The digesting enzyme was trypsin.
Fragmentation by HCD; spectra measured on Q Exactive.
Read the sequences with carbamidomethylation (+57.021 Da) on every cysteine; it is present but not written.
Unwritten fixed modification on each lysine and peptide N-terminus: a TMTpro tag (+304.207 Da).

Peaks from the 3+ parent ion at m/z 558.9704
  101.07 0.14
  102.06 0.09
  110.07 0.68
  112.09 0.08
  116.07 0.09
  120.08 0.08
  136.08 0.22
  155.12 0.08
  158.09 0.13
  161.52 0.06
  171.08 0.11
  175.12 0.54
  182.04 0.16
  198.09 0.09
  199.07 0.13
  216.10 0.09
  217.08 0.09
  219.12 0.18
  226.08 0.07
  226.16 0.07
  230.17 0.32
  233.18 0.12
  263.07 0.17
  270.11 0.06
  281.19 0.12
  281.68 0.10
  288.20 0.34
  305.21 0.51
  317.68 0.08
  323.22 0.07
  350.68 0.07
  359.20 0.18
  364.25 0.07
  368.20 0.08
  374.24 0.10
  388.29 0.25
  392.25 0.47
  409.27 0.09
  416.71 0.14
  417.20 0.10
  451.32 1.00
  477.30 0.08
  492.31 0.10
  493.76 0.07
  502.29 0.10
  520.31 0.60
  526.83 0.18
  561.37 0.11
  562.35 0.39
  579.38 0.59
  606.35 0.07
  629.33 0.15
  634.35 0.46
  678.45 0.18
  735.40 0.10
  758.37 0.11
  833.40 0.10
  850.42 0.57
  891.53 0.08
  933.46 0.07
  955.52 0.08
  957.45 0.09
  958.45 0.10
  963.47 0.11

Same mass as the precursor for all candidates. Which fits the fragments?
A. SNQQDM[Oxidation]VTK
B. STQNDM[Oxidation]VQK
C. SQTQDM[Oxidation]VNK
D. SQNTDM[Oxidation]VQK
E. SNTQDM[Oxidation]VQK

SQNTDM[Oxidation]VQK (D).

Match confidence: secure
Annotation:
101.07 → imm. Q
198.09 → NT-18 internal
199.07 → TD-18 internal
216.10 → NT internal
217.08 → TD internal
226.16 → y_1^2
263.07 → DM[Oxidation] internal
281.68 → y_2-17^2
305.21 → tag ion
364.25 → a_1
392.25 → b_1
451.32 → y_1
492.31 → a_2
502.29 → b_2-18
520.31 → b_2
561.37 → y_2-18
562.35 → y_2-17
579.38 → y_2
606.35 → a_3
634.35 → b_3
678.45 → y_3
735.40 → b_4
833.40 → b_5-17
850.42 → b_5
933.46 → b_6-64